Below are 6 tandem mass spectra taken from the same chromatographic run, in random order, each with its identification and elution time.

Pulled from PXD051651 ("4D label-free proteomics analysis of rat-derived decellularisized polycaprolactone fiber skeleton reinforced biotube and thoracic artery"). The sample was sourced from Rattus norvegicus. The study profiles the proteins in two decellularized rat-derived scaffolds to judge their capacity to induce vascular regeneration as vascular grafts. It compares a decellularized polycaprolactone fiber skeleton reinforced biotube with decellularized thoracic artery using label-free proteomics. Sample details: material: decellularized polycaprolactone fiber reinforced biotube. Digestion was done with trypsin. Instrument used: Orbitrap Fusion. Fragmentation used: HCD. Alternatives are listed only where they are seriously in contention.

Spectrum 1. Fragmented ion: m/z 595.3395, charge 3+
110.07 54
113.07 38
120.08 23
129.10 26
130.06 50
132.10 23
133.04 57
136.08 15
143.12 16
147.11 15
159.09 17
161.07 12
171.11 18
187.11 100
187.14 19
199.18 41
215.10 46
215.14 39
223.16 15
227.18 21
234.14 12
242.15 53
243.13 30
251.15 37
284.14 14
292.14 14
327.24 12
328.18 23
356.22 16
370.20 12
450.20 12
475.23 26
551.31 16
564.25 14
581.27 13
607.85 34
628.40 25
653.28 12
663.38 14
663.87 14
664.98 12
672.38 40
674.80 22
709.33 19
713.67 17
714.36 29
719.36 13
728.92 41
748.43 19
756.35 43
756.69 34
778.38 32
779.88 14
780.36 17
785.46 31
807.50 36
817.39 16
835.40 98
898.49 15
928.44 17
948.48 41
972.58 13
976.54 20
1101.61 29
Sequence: DVIIEIEDTKPLLASK (99%)
Fragment assignments: 129.10 y1-H2O, 147.11 y1, 187.11 a2, 215.10 b2, 234.14 y2, 328.18 b3, 356.22 IIE internal, 551.31 y10^2, 607.85 y11^2, 628.40 y6, 663.38 y12-H2O^2, 663.87 y12-NH3^2, 672.38 y12^2, 728.92 y13^2, 785.46 y14^2, 972.58 y9, 1101.61 y10
Eluted at 76.2 min

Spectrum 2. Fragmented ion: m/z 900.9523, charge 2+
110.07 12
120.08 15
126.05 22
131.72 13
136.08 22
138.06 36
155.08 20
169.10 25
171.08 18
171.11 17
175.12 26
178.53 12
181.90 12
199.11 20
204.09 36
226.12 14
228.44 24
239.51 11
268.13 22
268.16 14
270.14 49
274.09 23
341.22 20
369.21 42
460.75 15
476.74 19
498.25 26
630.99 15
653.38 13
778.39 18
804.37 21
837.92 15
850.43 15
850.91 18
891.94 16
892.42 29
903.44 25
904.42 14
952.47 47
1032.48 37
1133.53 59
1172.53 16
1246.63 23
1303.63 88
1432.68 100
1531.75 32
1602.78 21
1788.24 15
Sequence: TPAVEGLTEVEEEELR (90%)
Fragment assignments: 169.10 PA internal, 171.11 a2, 175.12 y1, 199.11 b2, 268.16 PAV internal, 270.14 b3, 341.22 a4, 369.21 b4, 498.25 b5, 804.37 y6, 850.43 y15^2, 891.94 precursor-H2O^2, 903.44 y7, 1032.48 y8, 1133.53 y9, 1246.63 y10, 1303.63 y11, 1432.68 y12, 1531.75 y13, 1602.78 y14
Eluted at 67.0 min

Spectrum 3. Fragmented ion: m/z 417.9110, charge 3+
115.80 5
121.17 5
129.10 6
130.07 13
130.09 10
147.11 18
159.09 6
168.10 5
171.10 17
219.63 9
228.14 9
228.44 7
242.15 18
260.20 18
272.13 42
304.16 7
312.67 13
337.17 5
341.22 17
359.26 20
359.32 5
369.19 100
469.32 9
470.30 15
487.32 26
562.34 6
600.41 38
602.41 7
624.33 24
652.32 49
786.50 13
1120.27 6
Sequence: RDPPWIQVLK (99%)
Fragment assignments: 129.10 y1-H2O, 130.09 y1-NH3, 147.11 y1, 159.09 Imm-W, 228.14 QV internal, 242.15 IQ internal, 260.20 y2, 272.13 b2, 341.22 IQV internal, 359.26 y3, 369.19 b3, 469.32 y4-H2O, 470.30 y4-NH3, 487.32 y4, 600.41 y5, 624.33 a5, 652.32 b5
Eluted at 61.7 min

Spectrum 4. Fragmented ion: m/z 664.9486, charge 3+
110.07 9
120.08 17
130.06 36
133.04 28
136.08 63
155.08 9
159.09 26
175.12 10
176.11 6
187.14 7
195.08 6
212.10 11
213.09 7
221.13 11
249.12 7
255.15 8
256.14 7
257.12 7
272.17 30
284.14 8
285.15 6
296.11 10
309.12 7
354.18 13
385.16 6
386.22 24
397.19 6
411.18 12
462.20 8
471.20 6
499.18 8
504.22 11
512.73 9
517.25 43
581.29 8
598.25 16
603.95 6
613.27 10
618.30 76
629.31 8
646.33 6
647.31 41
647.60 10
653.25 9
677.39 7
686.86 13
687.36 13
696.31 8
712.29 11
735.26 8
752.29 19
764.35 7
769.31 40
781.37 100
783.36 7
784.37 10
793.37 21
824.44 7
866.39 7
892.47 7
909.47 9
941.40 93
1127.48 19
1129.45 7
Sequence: NPDGDVNGPWC(+57.02)YTMNPR (99%)
Fragment assignments: 133.04 Imm-C(cam), 136.08 Imm-Y, 155.08 GP internal, 159.09 Imm-W, 175.12 y1, 195.08 b2-NH3, 212.10 b2, 213.09 PD internal, 255.15 y2-NH3, 256.14 PW-CO internal, 272.17 y2, 284.14 PW internal, 309.12 b3-H2O, 386.22 y3, 462.20 y7-H2O^2, 471.20 y7^2, 499.18 b5, 517.25 y4, 598.25 b6, 618.30 y5, 712.29 b7, 752.29 b8-NH3, 769.31 b8, 781.37 y6, 941.40 y7, 1127.48 y8
Eluted at 57.6 min

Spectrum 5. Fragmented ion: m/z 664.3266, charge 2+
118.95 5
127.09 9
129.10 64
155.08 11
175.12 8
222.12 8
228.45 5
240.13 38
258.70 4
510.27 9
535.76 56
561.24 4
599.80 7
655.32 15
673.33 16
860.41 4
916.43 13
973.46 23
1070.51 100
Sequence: EKPGGWYSTFR (99%)
Fragment assignments: 127.09 PG-CO internal, 155.08 PG internal, 175.12 y1, 240.13 b2-H2O, 510.27 y4, 535.76 y9^2, 561.24 PGGWY internal, 599.80 y10^2, 655.32 b6, 673.33 y5, 916.43 y7, 973.46 y8, 1070.51 y9
Eluted at 30.2 min

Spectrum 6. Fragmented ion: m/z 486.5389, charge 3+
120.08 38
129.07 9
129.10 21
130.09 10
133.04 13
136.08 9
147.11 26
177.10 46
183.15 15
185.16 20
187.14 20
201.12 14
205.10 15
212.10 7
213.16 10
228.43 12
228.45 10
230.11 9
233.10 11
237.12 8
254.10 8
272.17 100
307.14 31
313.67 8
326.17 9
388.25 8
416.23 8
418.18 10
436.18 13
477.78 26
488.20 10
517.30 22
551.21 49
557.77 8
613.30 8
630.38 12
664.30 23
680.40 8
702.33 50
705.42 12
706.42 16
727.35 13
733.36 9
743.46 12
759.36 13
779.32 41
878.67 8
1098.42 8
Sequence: GFMTNGADIDEC(+57.02)K (99%)
Fragment assignments: 120.08 Imm-F, 129.10 y1-H2O, 130.09 y1-NH3, 133.04 Imm-C(cam), 147.11 y1, 177.10 a2, 205.10 b2, 307.14 y2, 418.18 y3-H2O, 436.18 y3, 551.21 y4, 664.30 y5, 779.32 y6
Eluted at 32.2 min